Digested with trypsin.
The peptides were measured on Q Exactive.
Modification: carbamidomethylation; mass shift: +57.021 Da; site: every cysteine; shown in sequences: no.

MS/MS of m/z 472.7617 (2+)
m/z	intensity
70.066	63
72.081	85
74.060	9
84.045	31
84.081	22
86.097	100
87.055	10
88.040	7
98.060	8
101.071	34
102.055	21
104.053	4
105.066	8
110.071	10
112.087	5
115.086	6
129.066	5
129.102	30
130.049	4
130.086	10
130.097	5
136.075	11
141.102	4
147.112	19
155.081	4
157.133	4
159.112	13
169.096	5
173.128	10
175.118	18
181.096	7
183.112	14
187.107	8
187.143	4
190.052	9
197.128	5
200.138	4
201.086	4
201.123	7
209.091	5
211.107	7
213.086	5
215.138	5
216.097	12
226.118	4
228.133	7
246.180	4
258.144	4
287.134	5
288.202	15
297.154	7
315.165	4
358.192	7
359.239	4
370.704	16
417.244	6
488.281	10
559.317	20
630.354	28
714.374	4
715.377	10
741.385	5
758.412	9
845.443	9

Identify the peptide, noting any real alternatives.
VSQAAAELR
Assignment confidence: confident, 99%

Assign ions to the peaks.
72.081,immonium V
84.045,immonium E-18
86.097,immonium L/I
101.071,immonium Q
102.055,immonium E
112.087,immonium R-17
159.112,a2
169.096,b2-18
175.118,y1
187.107,b2
201.086,internal AE
216.097,internal SQ
287.134,internal SQA
288.202,y2
297.154,b3-18
315.165,b3
370.704,y7-18^2
417.244,y3
488.281,y4
559.317,y5
630.354,y6
741.385,y7-17
758.412,y7
845.443,y8

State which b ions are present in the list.
b2 and b3.

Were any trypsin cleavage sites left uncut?
Zero.

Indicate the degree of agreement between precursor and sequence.
Referenced to the computed m/z of 472.7616, the error is +0.2 ppm.